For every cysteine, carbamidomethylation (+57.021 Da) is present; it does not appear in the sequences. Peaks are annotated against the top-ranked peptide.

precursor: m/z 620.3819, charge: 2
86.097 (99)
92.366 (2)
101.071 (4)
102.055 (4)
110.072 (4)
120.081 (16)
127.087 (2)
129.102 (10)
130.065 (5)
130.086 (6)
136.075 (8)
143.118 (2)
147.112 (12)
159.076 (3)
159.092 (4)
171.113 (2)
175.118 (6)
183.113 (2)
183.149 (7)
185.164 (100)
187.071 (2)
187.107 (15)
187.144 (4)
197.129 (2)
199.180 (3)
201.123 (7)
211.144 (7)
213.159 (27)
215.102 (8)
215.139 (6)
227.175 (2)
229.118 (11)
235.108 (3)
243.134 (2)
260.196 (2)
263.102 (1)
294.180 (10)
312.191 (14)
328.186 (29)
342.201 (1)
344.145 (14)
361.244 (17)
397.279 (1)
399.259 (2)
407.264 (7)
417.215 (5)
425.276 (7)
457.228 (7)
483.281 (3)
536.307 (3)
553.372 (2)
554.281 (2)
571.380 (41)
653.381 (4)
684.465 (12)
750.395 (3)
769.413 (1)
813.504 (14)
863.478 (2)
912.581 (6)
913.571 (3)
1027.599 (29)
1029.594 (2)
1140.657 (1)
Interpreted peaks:
147.112 → y1+
260.196 → y2+
361.244 → y3+
571.380 → y5+
684.465 → y6+
813.504 → y7+
912.581 → y8+
1027.599 → y9+
213.159 → b2+
328.186 → b3+
129.102 → y1-H2O+
130.086 → y1-NH3+
553.372 → y5-H2O+
185.164 → a2+
183.149 → int(LP-CO)
187.107 → int(DV-CO)
187.144 → int(IT-CO)
197.129 → int(IT-H2O)
201.123 → int(ID-CO)
211.144 → int(LP)
215.102 → int(DV)
215.139 → int(IT)
229.118 → int(ID)
243.134 → int(EL)
294.180 → int(PIT-H2O)
312.191 → int(PIT)
342.201 → int(VEL)
344.145 → int(DVE)
425.276 → int(LPIT)
457.228 → int(IDVE)
86.097 → immonium L/I
102.055 → immonium E
Proposed peptides:
* VIDVELPITIK, probability 99%
Mods: none
Theoretical neutral mass: 1238.7486 Da
Error: +0.5 ppm
Share of listed intensity explained: 83%
Cleavages seen: 8 of 10
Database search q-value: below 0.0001
Observed mass: 1238.749 Da
Order not shown by the fragments: V1-I2, P7-I8

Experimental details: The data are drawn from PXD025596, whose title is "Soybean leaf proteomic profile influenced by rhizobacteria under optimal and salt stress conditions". The sample is from Glycine max. Conditions of this sample: material: leaf; setting: growth chamber, vermiculite; time: 28 days after planting. Protease: trypsin. Note that the instrument was Q Exactive HF.